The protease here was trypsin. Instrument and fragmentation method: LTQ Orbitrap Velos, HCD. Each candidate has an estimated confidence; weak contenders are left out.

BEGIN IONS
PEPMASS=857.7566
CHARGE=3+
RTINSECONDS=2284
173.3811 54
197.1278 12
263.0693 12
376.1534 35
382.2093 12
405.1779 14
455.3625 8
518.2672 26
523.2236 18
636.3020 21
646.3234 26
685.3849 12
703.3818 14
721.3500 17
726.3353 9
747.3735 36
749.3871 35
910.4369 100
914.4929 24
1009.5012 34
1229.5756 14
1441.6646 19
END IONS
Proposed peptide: M(+15.99)DIFLLPVANPDGYVYTQTQNR
Confidence: 0.99
PTMs: oxidation on M1 | Calculated mass: 2570.2475 Da | Bond coverage: 12 of 21 | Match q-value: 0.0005 | Measured neutral mass: 2570.248 Da | Stretches of unproven order: M1-D2, P7-N10, P11-D12, G13-Y14, T19-R22
Identified fragments:
  197.1278 internal-PV
  263.0693 b2
  376.1534 b3
  382.2093 internal-PVAN
  518.2672 y4
  523.2236 b4
  636.3020 b5
  646.3234 y5
  747.3735 y6
  749.3871 b6
  910.4369 y7
  1009.5012 y8
  1229.5756 y10
  1441.6646 y12